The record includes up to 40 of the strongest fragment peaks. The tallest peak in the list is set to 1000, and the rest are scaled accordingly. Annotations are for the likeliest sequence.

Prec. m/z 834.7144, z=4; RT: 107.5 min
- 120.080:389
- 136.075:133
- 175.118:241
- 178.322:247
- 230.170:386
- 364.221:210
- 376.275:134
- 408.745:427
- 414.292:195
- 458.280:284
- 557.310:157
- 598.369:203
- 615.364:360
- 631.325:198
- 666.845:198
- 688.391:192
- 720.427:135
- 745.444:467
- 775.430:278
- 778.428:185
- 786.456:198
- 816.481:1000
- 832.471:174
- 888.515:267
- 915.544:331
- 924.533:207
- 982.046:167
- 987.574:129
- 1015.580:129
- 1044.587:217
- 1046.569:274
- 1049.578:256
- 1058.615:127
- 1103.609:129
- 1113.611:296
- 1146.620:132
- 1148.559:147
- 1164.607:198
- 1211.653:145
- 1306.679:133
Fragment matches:
- 175.118: y(1)
- 615.364: y(5)
- 778.428: y(6)
- 1049.578: y(9)
- 1164.607: y(10)
- 1306.679: y(12)
- 832.471: y(13)++
- 924.533: y(15)++
- 982.046: y(16)++
- 1046.569: y(17)++
- 1146.620: y(19)++
- 414.292: b(2)
- 598.369: b(4)
- 745.444: b(5)
- 816.481: b(6)
- 915.544: b(7)
- 1044.587: b(8)
- 1015.580: b(15)++
- 1113.611: b(9)-H2O
- 120.080: imm(F)
- 136.075: imm(Y)
- 230.170: tag ion
Peptide call: [TMT6plex]-IAPSFAVESIEDALK[TMT6plex]AADTIGYPVMIR (secure)
Molecular formula: C146[13C]8H249N33[15N]2O44S; Theoretical neutral mass: 3334.8252 Da; Matched intensity: 63%; Backbone bonds with an ion: 16 of 26; From protein: Carbamoyl-phosphate synthase [ammonia], mitochondrial (CPS1, P31327); Location: 561-587; Taxon: Homo sapiens; Order taken from the database: I1-A2, P3-S4, S9-I10, A13-L14, T19-G21, P23-I26

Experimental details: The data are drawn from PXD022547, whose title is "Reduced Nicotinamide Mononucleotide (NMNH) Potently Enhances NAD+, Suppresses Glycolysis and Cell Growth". The sample comes from Homo sapiens. Digestion enzyme: trypsin. Peptides were fragmented with HCD and the spectra were recorded on Orbitrap Fusion Lumos.